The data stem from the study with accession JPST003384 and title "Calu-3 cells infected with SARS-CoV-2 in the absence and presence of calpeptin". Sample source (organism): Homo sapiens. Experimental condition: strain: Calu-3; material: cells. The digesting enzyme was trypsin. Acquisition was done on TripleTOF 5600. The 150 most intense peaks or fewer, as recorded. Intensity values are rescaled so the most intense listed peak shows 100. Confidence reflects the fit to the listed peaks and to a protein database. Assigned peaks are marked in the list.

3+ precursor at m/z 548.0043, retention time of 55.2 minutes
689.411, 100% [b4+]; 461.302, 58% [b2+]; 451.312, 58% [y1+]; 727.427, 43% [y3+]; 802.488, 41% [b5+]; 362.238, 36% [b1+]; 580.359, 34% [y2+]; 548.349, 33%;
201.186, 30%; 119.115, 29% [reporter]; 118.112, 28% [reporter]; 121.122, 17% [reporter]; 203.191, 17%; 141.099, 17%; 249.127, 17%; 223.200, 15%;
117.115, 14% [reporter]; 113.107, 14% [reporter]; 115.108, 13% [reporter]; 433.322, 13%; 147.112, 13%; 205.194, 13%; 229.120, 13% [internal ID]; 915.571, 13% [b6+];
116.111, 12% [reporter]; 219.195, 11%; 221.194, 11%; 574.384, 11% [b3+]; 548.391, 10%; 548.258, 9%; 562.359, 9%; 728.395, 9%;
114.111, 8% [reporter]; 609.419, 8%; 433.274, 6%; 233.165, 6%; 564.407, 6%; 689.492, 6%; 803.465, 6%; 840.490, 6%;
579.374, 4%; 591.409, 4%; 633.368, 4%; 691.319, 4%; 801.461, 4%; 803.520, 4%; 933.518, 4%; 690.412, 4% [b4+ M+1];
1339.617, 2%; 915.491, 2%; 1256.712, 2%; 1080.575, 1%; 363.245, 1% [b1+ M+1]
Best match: [iTRAQ8plex]-GVIDLIFEK[iTRAQ8plex]
Match confidence: very high, 99%
Modifications: an iTRAQ 8-plex tag on the N-terminus and an iTRAQ 8-plex tag on K9 | Calculated monoisotopic mass: 1640.9963 Da | Error: -3.2 ppm | Intensity explained: 64% | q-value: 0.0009 | Protein match: Eukaryotic translation initiation factor 4 gamma 1 (EIF4G1, Q04637) | Species: Homo sapiens | Order not shown by the fragments: none